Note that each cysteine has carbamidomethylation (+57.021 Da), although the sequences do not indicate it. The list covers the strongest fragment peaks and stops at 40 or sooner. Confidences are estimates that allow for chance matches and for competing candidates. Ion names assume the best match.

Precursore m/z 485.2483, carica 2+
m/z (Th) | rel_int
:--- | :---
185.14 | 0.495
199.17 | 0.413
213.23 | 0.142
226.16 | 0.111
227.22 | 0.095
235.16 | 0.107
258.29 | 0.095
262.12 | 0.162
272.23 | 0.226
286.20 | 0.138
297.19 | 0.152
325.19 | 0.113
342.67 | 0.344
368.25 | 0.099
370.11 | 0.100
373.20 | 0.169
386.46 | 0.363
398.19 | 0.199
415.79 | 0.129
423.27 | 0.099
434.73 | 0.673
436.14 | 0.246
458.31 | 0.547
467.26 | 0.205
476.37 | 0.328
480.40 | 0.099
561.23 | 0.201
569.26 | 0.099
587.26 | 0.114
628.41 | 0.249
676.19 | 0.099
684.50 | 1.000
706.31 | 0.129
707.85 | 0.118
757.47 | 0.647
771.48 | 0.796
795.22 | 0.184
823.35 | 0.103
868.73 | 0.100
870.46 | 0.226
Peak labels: 262.12 y2; 458.31 y4; 587.26 y5; 684.50 y6; 342.67 y6++; 771.48 y7; 386.46 y7++; 434.73 y8++; 199.17 b2; 286.20 b3; 823.35 b8; 258.29 a3; 476.37 parent-H2O++
Peptide: TPSPEPVDK
Probability: 0.99
Modified residues: none; Elemental formula: C42H68N10O16; Mass error: +0.6 ppm; Share of listed intensity explained: 51%; Source protein: Nischarin (Nisch, Q80TM9); Residues: 1371-1379; Organism: Mus musculus; Precursor neutral mass: 968.482 Da; Order not fixed by the main ion series: P6-V7

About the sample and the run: Biological source: Mus musculus. Sample conditions: material: oncogene-expressing (E1A, HRas G12V) mouse embryonic fibroblasts; genotype: Rnf144b knockdown (shRNA); medium: DMEM with 10% FBS. The peptides come from proteins digested with trypsin. Instrument used: Orbitrap Eclipse. Fragmentation used: HCD. MS2 resolution: low (0.5 m/z tolerance).